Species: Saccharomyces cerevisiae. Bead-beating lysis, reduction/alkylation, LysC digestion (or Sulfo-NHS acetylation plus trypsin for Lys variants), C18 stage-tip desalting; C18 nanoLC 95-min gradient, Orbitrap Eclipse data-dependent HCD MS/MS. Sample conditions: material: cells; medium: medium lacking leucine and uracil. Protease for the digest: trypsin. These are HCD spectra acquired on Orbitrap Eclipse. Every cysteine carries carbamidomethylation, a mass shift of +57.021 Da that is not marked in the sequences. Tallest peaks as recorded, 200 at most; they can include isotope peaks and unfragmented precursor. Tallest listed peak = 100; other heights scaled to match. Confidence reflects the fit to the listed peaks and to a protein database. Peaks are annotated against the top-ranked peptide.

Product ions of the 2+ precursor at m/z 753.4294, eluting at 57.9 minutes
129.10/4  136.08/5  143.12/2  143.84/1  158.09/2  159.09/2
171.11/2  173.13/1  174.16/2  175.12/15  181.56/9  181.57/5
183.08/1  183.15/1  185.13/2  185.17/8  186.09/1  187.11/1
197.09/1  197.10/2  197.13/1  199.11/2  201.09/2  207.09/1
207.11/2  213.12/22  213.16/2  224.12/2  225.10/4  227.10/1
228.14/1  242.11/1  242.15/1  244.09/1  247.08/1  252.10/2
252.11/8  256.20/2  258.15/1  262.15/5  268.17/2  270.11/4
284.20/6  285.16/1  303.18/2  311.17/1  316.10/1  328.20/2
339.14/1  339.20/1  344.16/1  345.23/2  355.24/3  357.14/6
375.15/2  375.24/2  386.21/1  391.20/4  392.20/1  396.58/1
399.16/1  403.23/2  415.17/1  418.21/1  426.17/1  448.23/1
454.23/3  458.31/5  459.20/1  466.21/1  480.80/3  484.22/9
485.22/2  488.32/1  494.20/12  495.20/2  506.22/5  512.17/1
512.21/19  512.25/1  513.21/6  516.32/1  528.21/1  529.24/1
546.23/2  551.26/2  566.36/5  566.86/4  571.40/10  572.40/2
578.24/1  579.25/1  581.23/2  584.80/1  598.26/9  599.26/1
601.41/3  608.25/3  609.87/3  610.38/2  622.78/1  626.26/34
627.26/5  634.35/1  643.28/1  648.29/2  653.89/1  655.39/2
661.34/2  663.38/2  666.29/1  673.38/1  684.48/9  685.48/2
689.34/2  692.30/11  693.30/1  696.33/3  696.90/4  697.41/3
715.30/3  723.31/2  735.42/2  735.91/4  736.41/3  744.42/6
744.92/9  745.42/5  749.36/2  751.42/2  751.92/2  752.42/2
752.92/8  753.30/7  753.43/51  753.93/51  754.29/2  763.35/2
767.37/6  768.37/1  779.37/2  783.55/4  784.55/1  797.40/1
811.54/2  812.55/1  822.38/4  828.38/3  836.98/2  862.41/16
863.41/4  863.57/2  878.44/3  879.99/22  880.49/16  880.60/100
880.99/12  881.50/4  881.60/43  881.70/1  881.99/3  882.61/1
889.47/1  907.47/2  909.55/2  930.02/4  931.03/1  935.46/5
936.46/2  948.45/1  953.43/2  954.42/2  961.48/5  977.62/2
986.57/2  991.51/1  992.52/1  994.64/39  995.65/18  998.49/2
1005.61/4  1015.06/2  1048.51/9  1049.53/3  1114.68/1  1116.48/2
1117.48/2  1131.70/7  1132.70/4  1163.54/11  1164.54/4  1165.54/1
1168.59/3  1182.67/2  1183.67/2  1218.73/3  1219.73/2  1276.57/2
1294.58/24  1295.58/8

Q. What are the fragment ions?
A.
| m/z | ion |
|---|---|
| 175.12 | y1 +R |
| 345.23 | y2 +K(+42.01) |
| 458.31 | y3 +L |
| 571.40 | y4 +L |
| 684.48 | y5 +I |
| 783.55 | y6 +V |
| 880.60 | y7 +P |
| 994.64 | y8 +N |
| 1131.70 | y9 +H |
| 566.36 | y9 2+ |
| 1218.73 | y10 +S |
| 609.87 | y10 2+ |
| 696.90 | y12 2+ +SS |
| 201.09 | b2 +(+42.01)-AS |
| 375.15 | b4 +SS |
| 512.21 | b5 +H |
| 626.26 | b6 +N |
| 723.31 | b7 +P |
| 822.38 | b8 +V |
| 935.46 | b9 +I |
| 158.09 | y1-NH3 |
| 328.20 | y2-NH3 |
| 863.57 | y7-NH3 |
| 977.62 | y8-NH3 |
| 1114.68 | y9-NH3 |
| 183.08 | b2-H2O |
| 270.11 | b3-H2O |
| 357.14 | b4-H2O |
| 494.20 | b5-H2O |
| 608.25 | b6-H2O |
| 484.22 | a5 |
| 598.26 | a6 |
| 907.47 | a9 |
| 744.42 | parent-H2O 2+ |
| 744.92 | parent-NH3 2+ |
| 753.43 | parent 2+ |
| 185.17 | VI-CO internal |
| 197.10 | SH-CO internal |
| 197.13 | PV internal |
| 207.09 | SH-H2O internal |
| 213.16 | VI internal |
| 224.12 | HN-CO internal |
| 225.10 | SH internal |
| 252.11 | HN internal |
| 256.20 | LK(+42.01)-CO internal |
| 284.20 | LK(+42.01) internal |
| 311.17 | NPV internal |
| 339.14 | SHN internal |
| 399.16 | SSSH internal |
| 426.17 | SSHN internal |
| 448.23 | HNPV internal |
| 143.12 | immonium K(ac) |
| 485.22 | a5 13C |
| 495.20 | b5-H2O 13C |
| 513.21 | b5 13C |
| 566.86 | y9 2+ 13C |
| 572.40 | y4 13C |
| 610.38 | y10 2+ 13C |
| 627.26 | b6 13C |
| 685.48 | y5 13C |
| 697.41 | y12 2+ 13C |
| 745.42 | parent-NH3 2+ 13C |
| 753.93 | parent 2+ 13C |
| 784.55 | y6 13C |
| 881.60 | y7 13C |
| 882.61 | y7 13C2 |
| 936.46 | b9 13C |
| 995.65 | y8 13C |
| 1132.70 | y9 13C |
| 1219.73 | y10 13C |

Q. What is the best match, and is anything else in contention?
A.
  (+42.01)-ASSSHNPVILLK(+42.01)R | secure, 99%

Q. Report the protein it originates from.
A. Elongator complex protein 5 (IKI1, P38874), residues 2 to 14.

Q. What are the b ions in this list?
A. b2, b4, b5, b6, b7, b8 and b9.

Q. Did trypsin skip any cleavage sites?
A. Count: 0.